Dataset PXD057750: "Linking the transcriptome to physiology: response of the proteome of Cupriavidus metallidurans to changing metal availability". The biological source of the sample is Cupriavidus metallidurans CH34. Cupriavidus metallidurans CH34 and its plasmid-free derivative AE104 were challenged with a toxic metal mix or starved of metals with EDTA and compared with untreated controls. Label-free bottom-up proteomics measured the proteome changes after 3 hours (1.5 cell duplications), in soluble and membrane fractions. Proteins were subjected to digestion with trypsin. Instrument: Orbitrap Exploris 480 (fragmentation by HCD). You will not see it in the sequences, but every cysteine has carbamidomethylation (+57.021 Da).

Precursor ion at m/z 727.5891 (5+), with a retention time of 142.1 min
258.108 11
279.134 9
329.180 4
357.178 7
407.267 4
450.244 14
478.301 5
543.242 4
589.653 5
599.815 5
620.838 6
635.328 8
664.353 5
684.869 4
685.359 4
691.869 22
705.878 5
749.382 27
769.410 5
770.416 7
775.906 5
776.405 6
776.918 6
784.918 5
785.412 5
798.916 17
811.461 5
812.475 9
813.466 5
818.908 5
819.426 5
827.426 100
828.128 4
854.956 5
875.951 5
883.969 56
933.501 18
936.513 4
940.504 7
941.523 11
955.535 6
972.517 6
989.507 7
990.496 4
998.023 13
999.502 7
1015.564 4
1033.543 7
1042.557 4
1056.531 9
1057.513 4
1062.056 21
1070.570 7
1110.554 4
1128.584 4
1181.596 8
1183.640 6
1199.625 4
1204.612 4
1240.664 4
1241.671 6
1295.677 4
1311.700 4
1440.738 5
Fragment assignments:
m/z 450.244: y3 +FQR
m/z 1056.531: y9
m/z 635.328: y11++ +GR
m/z 691.869: y12++ +L
m/z 749.382: y13++ +D
m/z 798.916: y14++ +V
m/z 827.426: y15++ +G
m/z 883.969: y16++ +I
m/z 589.653: y16+++
m/z 933.501: y17++ +V
m/z 998.023: y18++ +E
m/z 1033.543: y19++ +A
m/z 1062.056: y20++ +G
m/z 329.180: b3 +SLQ
m/z 989.507: b8
m/z 664.353: b12++
m/z 784.918: b15++ +ALG
m/z 818.908: y15-NH3++
m/z 776.405: b15-NH3++
m/z 875.951: b17-H2O++
m/z 258.108: int(GAE)
m/z 357.178: int(LQD)
Best match: SLQDFEIRPLGAALGAEVIGVDLGRPLSHGDFQR - strong, 90%
Theoretical neutral mass: 3632.9063 Da; Share of listed intensity explained: 62%; Bond coverage: 15 of 33; Protein: Taurine dioxygenase (TauD/TfdA family) (tauD, Q1LFS3); Position in protein: 24-57; Taxon: Cupriavidus metallidurans; Order taken from the database: S1-Q3, D4-R8, P9-A12, A13-L14, G24-R25, P26-D31, F32-R34